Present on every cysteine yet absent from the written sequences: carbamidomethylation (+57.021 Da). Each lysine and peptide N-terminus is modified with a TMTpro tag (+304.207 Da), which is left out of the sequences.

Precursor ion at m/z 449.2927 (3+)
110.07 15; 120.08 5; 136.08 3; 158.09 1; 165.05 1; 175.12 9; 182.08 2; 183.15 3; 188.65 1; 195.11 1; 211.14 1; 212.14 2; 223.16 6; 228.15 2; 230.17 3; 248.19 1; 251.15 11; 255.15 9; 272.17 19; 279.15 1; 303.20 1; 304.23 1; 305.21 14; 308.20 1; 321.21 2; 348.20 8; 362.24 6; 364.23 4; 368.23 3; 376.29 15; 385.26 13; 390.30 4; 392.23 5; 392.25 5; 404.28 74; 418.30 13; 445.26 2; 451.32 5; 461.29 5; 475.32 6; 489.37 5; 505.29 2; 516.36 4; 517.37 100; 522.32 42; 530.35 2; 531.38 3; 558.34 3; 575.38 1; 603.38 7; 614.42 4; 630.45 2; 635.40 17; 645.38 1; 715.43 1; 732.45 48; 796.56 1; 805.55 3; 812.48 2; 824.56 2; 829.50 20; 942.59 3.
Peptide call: VLPPLHLPR, very strong
Elemental formula: C58[13C]7H109N15[15N]2O13
Theoretical neutral mass: 1344.8566 Da
Mass error: -0.3 ppm
Intensity explained: 83%
Cleavages seen: 8 of 8
Species: Mus musculus
Interpreted peaks:
- 175.12: y1
- 272.17: y2
- 385.26: y3
- 522.32: y4
- 635.40: y5
- 732.45: y6
- 829.50: y7
- 942.59: y8
- 404.28: b1
- 517.37: b2
- 614.42: b3
- 824.56: b5
- 158.09: y1-NH3
- 255.15: y2-NH3
- 368.23: y3-NH3
- 505.29: y4-NH3
- 715.43: y6-NH3
- 812.48: y7-NH3
- 376.29: a1
- 489.37: a2
- 796.56: a5
- 183.15: internal-LP-CO
- 195.11: internal-PP
- 211.14: internal-LP
- 223.16: internal-LH-CO
- 251.15: internal-LH
- 308.20: internal-LPP
- 348.20: internal-PLH
- 364.23: internal-LHL
- 445.26: internal-PPLH
- 461.29: internal-PLHL
- 558.34: internal-PPLHL
- 110.07: immonium H
- 305.21: whole tag

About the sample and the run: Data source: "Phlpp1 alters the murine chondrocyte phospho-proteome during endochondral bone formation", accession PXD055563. Sample: Mus musculus. Sample details: material: chondrocytes; extract: total protein (unenriched); fraction: 08. The sample was digested using trypsin. MS/MS acquired on Orbitrap Fusion Lumos.